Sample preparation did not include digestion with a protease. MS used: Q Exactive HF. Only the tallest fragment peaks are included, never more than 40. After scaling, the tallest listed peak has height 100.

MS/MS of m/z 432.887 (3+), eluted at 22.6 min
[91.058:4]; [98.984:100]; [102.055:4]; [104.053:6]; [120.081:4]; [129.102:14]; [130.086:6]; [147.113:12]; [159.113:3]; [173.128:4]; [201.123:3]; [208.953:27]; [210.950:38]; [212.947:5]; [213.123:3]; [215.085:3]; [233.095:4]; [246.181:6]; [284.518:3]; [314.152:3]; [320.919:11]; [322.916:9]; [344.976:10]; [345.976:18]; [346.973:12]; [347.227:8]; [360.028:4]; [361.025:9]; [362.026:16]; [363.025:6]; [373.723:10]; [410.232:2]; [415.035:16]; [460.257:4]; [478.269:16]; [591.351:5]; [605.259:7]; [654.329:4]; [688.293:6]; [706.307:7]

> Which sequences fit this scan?
KTMEDTLMTVK, 90%

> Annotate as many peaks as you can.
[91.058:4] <?>; [98.984:100] <?>; [102.055:4] <E immonium>; [104.053:6] <M immonium>; [120.081:4] <?>; [129.102:14] <y1-H2O>; [130.086:6] <y1-NH3>; [147.113:12] <y1>; [159.113:3] <?>; [173.128:4] <?>; [201.123:3] <?>; [208.953:27] <?>; [210.950:38] <?>; [212.947:5] <?>; [213.123:3] <b2-NH3>; [215.085:3] <?>; [233.095:4] <?>; [246.181:6] <y2>; [284.518:3] <?>; [314.152:3] <?>; [320.919:11] <?>; [322.916:9] <?>; [344.976:10] <?>; [345.976:18] <?>; [346.973:12] <?>; [347.227:8] <y3>; [360.028:4] <?>; [361.025:9] <?>; [362.026:16] <?>; [363.025:6] <?>; [373.723:10] <?>; [410.232:2] <?>; [415.035:16] <?>; [460.257:4] <y4-H2O>; [478.269:16] <y4>; [591.351:5] <y5>; [605.259:7] <b5>; [654.329:4] <?>; [688.293:6] <b6-H2O>; [706.307:7] <b6>

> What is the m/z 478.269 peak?
Ion y4 is the peak at m/z 478.269: the last 4 residues (MTVK), charge 1+.